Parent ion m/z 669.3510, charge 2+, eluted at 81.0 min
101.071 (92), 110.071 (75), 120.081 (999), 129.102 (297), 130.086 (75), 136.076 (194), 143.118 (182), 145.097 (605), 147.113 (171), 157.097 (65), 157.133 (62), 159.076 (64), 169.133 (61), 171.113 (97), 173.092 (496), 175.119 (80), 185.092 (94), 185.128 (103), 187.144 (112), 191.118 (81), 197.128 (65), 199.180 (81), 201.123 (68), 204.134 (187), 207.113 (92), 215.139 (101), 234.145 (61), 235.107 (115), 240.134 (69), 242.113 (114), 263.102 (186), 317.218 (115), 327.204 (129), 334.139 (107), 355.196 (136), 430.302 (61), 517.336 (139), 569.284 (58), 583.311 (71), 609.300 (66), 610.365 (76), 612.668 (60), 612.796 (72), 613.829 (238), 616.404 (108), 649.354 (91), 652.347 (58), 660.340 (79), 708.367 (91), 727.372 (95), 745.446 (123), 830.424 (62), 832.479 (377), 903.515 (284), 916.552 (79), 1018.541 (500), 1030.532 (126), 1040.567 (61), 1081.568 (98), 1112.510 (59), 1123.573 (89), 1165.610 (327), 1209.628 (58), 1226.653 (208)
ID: TAFDASEVSLLGK
Match confidence: high
Backbone bonds with an ion: 11 of 12
Observed mass: 1336.687 Da
Residues the ladder does not order: T1-A2
Ions assigned: 147.113 is y_1; 204.134 is y_2; 317.218 is y_3; 430.302 is y_4; 517.336 is y_5; 616.404 is y_6; 745.446 is y_7; 832.479 is y_8; 903.515 is y_9; 1018.541 is y_10; 1165.610 is y_11; 583.311 is y_11^2+; 173.092 is b_2; 129.102 is y_1-18; 130.086 is y_1-17; 145.097 is a_2; 660.340 is prec-18^2+; 143.118 is internal LG-28; 159.076 is internal AS; 171.113 is internal LG; 201.123 is internal SL; 235.107 is internal FD-28; 263.102 is internal FD; 334.139 is internal AFD; 120.081 is imm F

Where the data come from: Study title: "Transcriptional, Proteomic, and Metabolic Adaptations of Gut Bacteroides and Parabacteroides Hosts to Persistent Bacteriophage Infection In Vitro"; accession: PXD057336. The protein sample was treated with trypsin for digestion. Data were collected with HCD fragmentation on Orbitrap Exploris 480.